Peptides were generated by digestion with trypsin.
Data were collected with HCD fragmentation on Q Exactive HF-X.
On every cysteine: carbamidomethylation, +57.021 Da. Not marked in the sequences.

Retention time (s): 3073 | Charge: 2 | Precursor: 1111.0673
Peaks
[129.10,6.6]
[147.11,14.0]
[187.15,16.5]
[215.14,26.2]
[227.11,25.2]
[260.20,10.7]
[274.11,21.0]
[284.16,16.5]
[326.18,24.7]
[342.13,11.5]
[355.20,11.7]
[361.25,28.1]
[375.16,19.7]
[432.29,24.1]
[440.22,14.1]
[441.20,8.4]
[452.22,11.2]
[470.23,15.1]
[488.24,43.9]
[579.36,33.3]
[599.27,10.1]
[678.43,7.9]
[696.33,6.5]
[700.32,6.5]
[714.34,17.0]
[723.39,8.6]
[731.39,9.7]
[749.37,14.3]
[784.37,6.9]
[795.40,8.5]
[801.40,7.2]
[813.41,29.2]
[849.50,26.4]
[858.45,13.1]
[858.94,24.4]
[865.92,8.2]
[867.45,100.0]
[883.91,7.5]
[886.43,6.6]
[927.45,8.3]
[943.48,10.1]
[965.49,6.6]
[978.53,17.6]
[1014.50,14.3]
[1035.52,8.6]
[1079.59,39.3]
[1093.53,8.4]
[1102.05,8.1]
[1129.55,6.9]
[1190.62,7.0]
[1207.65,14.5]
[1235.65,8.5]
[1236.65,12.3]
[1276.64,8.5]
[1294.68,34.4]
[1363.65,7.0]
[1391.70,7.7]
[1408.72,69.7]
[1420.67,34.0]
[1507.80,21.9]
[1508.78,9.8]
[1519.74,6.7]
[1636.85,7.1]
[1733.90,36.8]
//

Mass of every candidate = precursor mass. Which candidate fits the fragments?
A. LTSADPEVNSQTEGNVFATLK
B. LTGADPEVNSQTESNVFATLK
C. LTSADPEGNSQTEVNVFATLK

A, peptide LTSADPEVNSQTEGNVFATLK.

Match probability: 99%
Fragment matches: y1-18 (129.10), y1 (147.11), a2 (187.15), b2 (215.14), internal-PE (227.11), y2 (260.20), internal-SAD (274.11), b3-18 (284.16), internal-PEV (326.18), internal-DPE (342.13), b4-18 (355.20), y3 (361.25), internal-TSAD (375.16), y4 (432.29), internal-PEVN (440.22), internal-DPEV (441.20), b5-18 (470.23), b5 (488.24), y5 (579.36), y6 (678.43), b7-18 (696.33), b7 (714.34), b8-18 (795.40), b8 (813.41), y8 (849.50), y16-18^2 (858.45), y16-17^2 (858.94), y16^2 (867.45), b9 (927.45), y9 (978.53), y10 (1079.59), precursor-18^2 (1102.05), y11-17 (1190.62), y11 (1207.65), y12 (1294.68), y13-17 (1391.70), y13 (1408.72), y14 (1507.80), y15 (1636.85), y16 (1733.90)